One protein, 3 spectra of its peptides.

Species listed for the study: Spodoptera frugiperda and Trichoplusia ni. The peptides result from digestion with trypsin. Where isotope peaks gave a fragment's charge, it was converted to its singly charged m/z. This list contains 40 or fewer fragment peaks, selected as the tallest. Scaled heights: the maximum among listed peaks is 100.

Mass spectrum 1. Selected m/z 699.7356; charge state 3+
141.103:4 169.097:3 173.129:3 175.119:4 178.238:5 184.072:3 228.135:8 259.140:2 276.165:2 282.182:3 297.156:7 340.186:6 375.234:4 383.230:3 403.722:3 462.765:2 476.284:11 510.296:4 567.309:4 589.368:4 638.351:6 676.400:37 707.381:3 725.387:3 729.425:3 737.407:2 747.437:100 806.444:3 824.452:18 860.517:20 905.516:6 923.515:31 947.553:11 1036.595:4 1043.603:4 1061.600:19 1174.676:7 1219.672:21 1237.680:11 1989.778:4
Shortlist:
  APLEVQSVVLNSIASLTVTR | confident
Explained peaks:
141.103 4 a2
169.097 3 b2
173.129 3 n/a
175.119 4 y1
178.238 5 n/a
184.072 3 n/a
228.135 8 int. VQ
259.140 2 y2-17
276.165 2 y2
282.182 3 b3
297.156 7 n/a
340.186 6 int. PLE
375.234 4 y3
383.230 3 n/a
403.722 3 n/a
462.765 2 n/a
476.284 11 y4
510.296 4 b5
567.309 4 n/a
589.368 4 y5
638.351 6 b6
676.400 37 y6
707.381 3 b7-18
725.387 3 b7
729.425 3 y7-18
737.407 2 n/a
747.437 100 y7
806.444 3 b8-18
824.452 18 b8
860.517 20 y8
905.516 6 b9-18
923.515 31 b9
947.553 11 y9
1036.595 4 b10
1043.603 4 n/a
1061.600 19 y10
1174.676 7 y11
1219.672 21 b12-18
1237.680 11 b12
1989.778 4 n/a

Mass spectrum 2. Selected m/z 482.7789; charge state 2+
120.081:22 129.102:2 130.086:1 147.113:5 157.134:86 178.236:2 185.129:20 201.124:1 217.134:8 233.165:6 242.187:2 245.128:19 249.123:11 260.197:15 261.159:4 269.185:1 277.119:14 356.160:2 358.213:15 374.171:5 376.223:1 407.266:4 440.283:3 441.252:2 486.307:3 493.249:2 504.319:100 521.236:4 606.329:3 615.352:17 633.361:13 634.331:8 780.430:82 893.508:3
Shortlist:
  ALFEPFLK | confident
Explained peaks:
120.081 22 immonium F
129.102 2 y1-18
130.086 1 y1-17
147.113 5 y1
157.134 86 a2
178.236 2 n/a
185.129 20 b2
201.124 1 n/a
217.134 8 int. PF-28
233.165 6 int. LF-28
242.187 2 y2-18
245.128 19 int. PF
249.123 11 int. FE-28
260.197 15 y2
261.159 4 int. LF
269.185 1 n/a
277.119 14 int. FE
356.160 2 int. FEP-18
358.213 15 int. PFL
374.171 5 int. FEP
376.223 1 n/a
407.266 4 y3
440.283 3 n/a
441.252 2 n/a
486.307 3 y4-18
493.249 2 n/a
504.319 100 y4
521.236 4 int. FEPF
606.329 3 n/a
615.352 17 y5-18
633.361 13 y5
634.331 8 n/a
780.430 82 y6
893.508 3 y7

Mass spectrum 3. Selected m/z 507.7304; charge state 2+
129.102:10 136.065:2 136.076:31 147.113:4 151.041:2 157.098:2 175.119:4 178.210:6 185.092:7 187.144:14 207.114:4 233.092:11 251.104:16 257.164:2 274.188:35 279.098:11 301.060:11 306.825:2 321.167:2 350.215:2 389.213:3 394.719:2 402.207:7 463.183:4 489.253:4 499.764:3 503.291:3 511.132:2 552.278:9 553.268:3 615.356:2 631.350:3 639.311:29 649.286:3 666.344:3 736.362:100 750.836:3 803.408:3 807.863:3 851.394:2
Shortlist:
  YDPSYDVR | confident
Explained peaks:
129.102 10 n/a
136.065 2 n/a
136.076 31 immonium Y
147.113 4 n/a
151.041 2 n/a
157.098 2 int. PS-28
175.119 4 y1
178.210 6 n/a
185.092 7 int. PS
187.144 14 n/a
207.114 4 n/a
233.092 11 n/a
251.104 16 a2
257.164 2 y2-17
274.188 35 y2
279.098 11 b2
301.060 11 n/a
306.825 2 n/a
321.167 2 n/a
350.215 2 n/a
389.213 3 y3
394.719 2 n/a
402.207 7 n/a
463.183 4 b4
489.253 4 n/a
499.764 3 n/a
503.291 3 n/a
511.132 2 n/a
552.278 9 y4
553.268 3 n/a
615.356 2 n/a
631.350 3 n/a
639.311 29 y5
649.286 3 n/a
666.344 3 n/a
736.362 100 y6
750.836 3 n/a
803.408 3 n/a
807.863 3 n/a
851.394 2 y7

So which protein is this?
AP-3 complex subunit beta (LOC113493788, A0A7E5VH10, Trichoplusia ni).

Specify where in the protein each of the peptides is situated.
APLEVQSVVLNSIASLTVTR (338-357), ALFEPFLK (359-366), YDPSYDVR (556-563).

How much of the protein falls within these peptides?
Together they cover 36 out of 1047 residues (3%).